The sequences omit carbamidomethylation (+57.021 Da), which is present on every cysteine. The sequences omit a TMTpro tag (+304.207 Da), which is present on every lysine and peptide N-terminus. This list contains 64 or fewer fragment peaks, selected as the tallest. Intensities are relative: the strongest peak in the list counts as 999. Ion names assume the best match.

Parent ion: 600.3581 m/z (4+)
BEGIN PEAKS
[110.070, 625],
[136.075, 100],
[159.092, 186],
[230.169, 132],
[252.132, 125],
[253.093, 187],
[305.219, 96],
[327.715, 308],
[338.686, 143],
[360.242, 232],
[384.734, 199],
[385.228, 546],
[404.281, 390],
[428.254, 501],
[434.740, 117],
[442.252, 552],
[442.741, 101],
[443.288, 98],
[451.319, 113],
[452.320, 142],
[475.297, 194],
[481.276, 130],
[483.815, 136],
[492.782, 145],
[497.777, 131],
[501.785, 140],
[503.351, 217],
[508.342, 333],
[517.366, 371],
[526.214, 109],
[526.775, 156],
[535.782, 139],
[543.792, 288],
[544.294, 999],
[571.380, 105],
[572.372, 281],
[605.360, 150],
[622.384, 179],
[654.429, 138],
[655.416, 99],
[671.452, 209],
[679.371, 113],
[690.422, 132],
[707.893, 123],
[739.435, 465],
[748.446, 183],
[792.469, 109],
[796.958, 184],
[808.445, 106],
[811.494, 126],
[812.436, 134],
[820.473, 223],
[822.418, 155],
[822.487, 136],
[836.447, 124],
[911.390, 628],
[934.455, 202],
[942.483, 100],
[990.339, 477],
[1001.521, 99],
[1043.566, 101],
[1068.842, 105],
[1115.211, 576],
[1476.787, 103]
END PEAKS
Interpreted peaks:
  110.07 immonium H
  159.09 immonium W
  404.28 b1+
  451.32 y1+
  503.35 b2+
  508.34 y2+
  572.37 b3+
  605.36 y3-NH3+
  622.38 y3+
  707.89 y9++
  739.44 b11++
Candidate sequences:
- VVS(-h2o)VLTVLHQDWLNGK (prob. 0.85)
Mods: dehydration on S3
Calculated mass: 2397.4029 Da
Error: +0.1 ppm
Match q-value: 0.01
Observed mass: 2397.403 Da
Order not fixed by the main ion series: V4-V7, L8-D11, W12-L13

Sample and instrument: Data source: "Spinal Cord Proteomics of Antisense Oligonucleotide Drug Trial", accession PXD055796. This sample is of Homo sapiens origin. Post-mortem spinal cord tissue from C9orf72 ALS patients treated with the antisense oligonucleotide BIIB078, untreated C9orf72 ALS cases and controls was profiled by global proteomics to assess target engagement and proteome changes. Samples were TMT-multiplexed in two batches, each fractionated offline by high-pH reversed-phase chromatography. Sample conditions: run type: fraction series; material: spinal cord tissue; extract: high-pH reversed-phase peptide fraction; fraction: 56. The peptides result from digestion with trypsin. Fragmentation: HCD; instrument: Orbitrap Astral.